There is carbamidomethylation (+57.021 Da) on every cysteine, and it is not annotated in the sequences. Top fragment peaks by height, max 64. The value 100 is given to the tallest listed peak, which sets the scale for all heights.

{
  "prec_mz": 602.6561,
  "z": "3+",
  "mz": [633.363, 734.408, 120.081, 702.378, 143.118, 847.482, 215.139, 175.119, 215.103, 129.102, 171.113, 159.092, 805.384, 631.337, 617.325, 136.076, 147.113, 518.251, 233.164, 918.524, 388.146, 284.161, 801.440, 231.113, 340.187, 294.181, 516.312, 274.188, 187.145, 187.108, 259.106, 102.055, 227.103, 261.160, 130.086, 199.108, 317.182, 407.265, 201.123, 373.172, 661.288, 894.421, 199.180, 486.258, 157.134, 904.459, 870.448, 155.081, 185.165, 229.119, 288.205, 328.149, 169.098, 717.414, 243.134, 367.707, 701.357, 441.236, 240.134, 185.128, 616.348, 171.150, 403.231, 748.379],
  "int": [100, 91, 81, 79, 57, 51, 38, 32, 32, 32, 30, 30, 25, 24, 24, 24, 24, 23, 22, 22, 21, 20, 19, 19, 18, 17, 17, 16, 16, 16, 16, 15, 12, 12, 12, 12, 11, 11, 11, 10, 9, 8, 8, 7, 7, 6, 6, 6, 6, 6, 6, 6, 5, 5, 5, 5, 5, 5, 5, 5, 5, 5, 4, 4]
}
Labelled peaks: y1 +K = 147.113; y2 +F = 294.181; y3 +I = 407.265; y5 +PE = 633.363; y5^2 = 317.182; y6 +T = 734.408; y6^2 = 367.707; y7 +I = 847.482; y8 +A = 918.524; b2 +VD = 215.103; b5 +LTG = 486.258; y1-H2O = 129.102; y1-NH3 = 130.086; a2 = 187.108; internal TPE = 328.149; internal PEI = 340.187; internal TGVD = 373.172; internal ITPE = 441.236; E immonium = 102.055; F immonium = 120.081
Interpretation: VDLTGVDTSAITPEIFK
ID confidence: 99%
Alternatives: nothing close
Elemental formula: C81H132N18O28; Monoisotopic mass: 1804.9458 Da; Protein's organism: Trypanosoma brucei; Neutral mass: 1804.946 Da

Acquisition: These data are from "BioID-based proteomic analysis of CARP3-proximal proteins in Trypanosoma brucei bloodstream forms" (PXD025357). The specimen is from Trypanosoma brucei. The sample: material: cells; time: bloodstream form. enzyme=trypsin. Instrument: Q Exactive. Multiply charged fragments may be listed at their singly charged m/z, since the data were charge-deconvoluted.